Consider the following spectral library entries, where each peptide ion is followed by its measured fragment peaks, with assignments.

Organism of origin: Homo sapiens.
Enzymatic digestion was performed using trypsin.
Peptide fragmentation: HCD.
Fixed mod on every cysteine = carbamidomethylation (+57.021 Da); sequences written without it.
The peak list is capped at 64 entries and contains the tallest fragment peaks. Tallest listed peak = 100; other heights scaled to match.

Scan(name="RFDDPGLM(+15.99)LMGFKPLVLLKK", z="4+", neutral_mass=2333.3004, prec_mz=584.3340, peakList=[(169.134, 7.6), (180.102, 5.3), (183.149, 4.6, "PL-CO internal"), (201.123, 2.3), (211.145, 4.3, "PL internal"), (217.137, 6.0), (233.132, 10.3, "LM(+15.99)-CO internal"), (242.187, 4.1, "LK internal"), (257.197, 2.0, "y2-H2O"), (261.127, 6.9, "LM(+15.99) internal"), (275.208, 14.0, "y2"), (276.172, 4.6, "FK internal"), (302.153, 4.1, "LMG internal"), (310.214, 7.7, "PLV internal"), (388.292, 7.4, "y3"), (392.168, 3.4, "M(+15.99)LM internal"), (401.198, 7.2, "b7^2"), (405.795, 5.9, "y7^2"), (419.204, 12.7, "b3"), (421.227, 3.3), (423.299, 8.9, "PLVL internal"), (462.247, 4.4), (469.843, 4.1, "y8^2"), (474.717, 16.6, "b8^2"), (490.649, 2.2), (501.378, 8.9, "y4"), (516.222, 6.3, "b4-H2O"), (517.210, 6.1, "b4-NH3"), (534.232, 81.8, "b4"), (536.380, 6.8, "PLVLL internal"), (538.276, 7.5), (551.391, 2.0), (568.337, 2.2, "precursor-CH4SO^4"), (568.585, 5.8, "precursor-CH4SO^4 M+1"), (568.836, 4.2, "precursor-CH4SO^4 M+2"), (571.887, 17.9, "y10^2"), (600.446, 5.0, "y5"), (601.033, 3.6, "y16^3"), (637.408, 29.8, "y11^2"), (642.406, 2.0), (660.311, 4.2, "a6"), (664.478, 4.2, "PLVLLK internal"), (688.307, 100.0, "b6"), (693.950, 27.1, "y12^2"), (722.391, 2.0), (735.472, 5.8, "y13-CH4SO^2"), (735.977, 6.7, "y13-CH4SO^2 M+1"), (767.469, 16.7, "y13^2"), (767.970, 21.9, "y13^2 M+1"), (773.395, 13.8, "a7"), (774.408, 4.7), (801.390, 55.9, "b7"), (810.583, 38.9, "y7"), (853.019, 4.5), (868.568, 4.0), (884.427, 3.8, "b8-CH4SO"), (886.521, 4.3), (938.675, 5.4, "y8"), (939.695, 2.0), (948.425, 21.4, "b8"), (999.616, 6.6), (1061.505, 3.8, "b9"), (1112.700, 3.9), (1142.765, 6.8, "y10")])
Match confidence: 99%

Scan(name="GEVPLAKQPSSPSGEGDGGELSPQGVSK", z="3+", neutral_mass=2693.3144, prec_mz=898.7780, peakList=[(101.071, 9.2, "imm. Q"), (102.055, 8.4, "imm. E"), (129.102, 29.5, "y1-H2O"), (147.112, 13.2, "y1"), (159.076, 29.8, "a2"), (175.118, 11.6), (183.149, 7.9), (187.071, 100.0, "b2"), (197.128, 8.2, "VP internal"), (204.086, 24.3), (216.133, 8.0, "y2-H2O"), (224.426, 7.3), (227.102, 12.7), (234.144, 41.5, "y2"), (258.145, 10.3, "a3"), (282.181, 12.3, "PLA internal"), (286.139, 47.8, "b3"), (383.192, 9.2, "b4"), (390.234, 14.5, "y4"), (395.541, 7.5), (410.275, 33.7, "PLAK internal"), (411.223, 14.8), (538.333, 12.9, "PLAKQ internal"), (615.346, 89.1, "y6"), (676.829, 8.6), (688.831, 12.4), (702.377, 59.4, "y7"), (713.416, 11.8), (792.359, 8.1, "y17-NH3^2"), (800.874, 26.5, "y17^2"), (801.374, 30.2, "y17^2 M+1"), (804.064, 25.0), (809.446, 11.1), (815.459, 35.6, "y8"), (823.465, 29.7, "b8"), (841.910, 8.1), (844.896, 7.8), (890.349, 11.6), (908.507, 7.3), (909.325, 8.1), (921.975, 9.1), (936.431, 9.1, "y20^2"), (986.395, 7.4), (991.468, 7.5), (994.706, 7.8), (1001.523, 8.8, "y10"), (1058.542, 28.5, "y11"), (1059.546, 33.8, "y11 M+1"), (1065.005, 10.3), (1077.993, 8.3), (1094.582, 13.8, "b11"), (1095.574, 13.9), (1100.523, 9.3), (1205.090, 11.5, "y25^2"), (1205.598, 48.8), (1230.590, 11.3, "y13"), (1411.598, 8.4), (2270.169, 9.2), (2285.343, 8.4), (2296.830, 9.6), (2347.194, 8.7), (2566.831, 8.0), (2635.333, 9.2), (2660.190, 9.4)])
Match confidence: 99%

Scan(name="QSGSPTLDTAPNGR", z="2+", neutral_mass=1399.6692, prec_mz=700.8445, peakList=[(117.066, 2.8, "SG-CO internal"), (136.076, 15.3), (145.060, 2.5, "SG internal"), (170.175, 2.1), (171.077, 4.4), (171.113, 4.0, "PT-CO internal"), (175.120, 4.8, "y1"), (181.097, 2.6, "PT-H2O internal"), (188.103, 4.6, "a2"), (193.641, 2.0), (198.088, 4.6, "b2-H2O"), (199.108, 10.7, "PT internal"), (213.098, 3.2), (216.098, 13.4, "b2"), (231.007, 2.9), (232.141, 3.3, "y2"), (242.517, 2.1), (252.136, 3.1), (255.108, 4.0, "b3-H2O"), (273.121, 3.1, "b3"), (284.011, 3.5), (294.951, 3.5), (314.144, 11.8), (315.040, 45.1), (315.130, 5.0), (324.130, 12.4), (342.142, 22.5, "b4-H2O"), (343.121, 7.0, "b4-NH3"), (360.151, 12.7, "b4"), (426.208, 3.4, "y4-NH3"), (427.217, 12.6, "PTLD internal"), (443.236, 50.5, "y4"), (471.989, 5.7), (496.987, 4.3), (502.225, 2.6), (512.763, 3.7, "y10-NH3^2"), (514.274, 18.5, "y5"), (521.272, 35.7, "y10^2"), (523.213, 12.9), (539.008, 10.1), (541.226, 10.5, "b6-NH3"), (557.790, 3.1), (598.290, 4.1, "y6-NH3"), (615.321, 40.7, "y6"), (636.296, 3.6), (663.339, 3.4), (671.857, 13.3), (682.830, 10.9), (691.838, 82.6, "precursor-H2O^2"), (730.349, 54.4, "y7"), (730.468, 4.5), (768.358, 4.5, "b8-H2O"), (817.807, 3.6), (843.434, 29.5, "y8"), (864.383, 3.2), (944.479, 12.6, "y9"), (954.452, 3.5), (961.470, 4.1), (1041.532, 100.0, "y10"), (1065.474, 5.2), (1128.576, 3.4, "y11"), (1185.577, 20.1, "y12"), (1186.597, 11.0), (1406.401, 3.4)])
Match confidence: 99%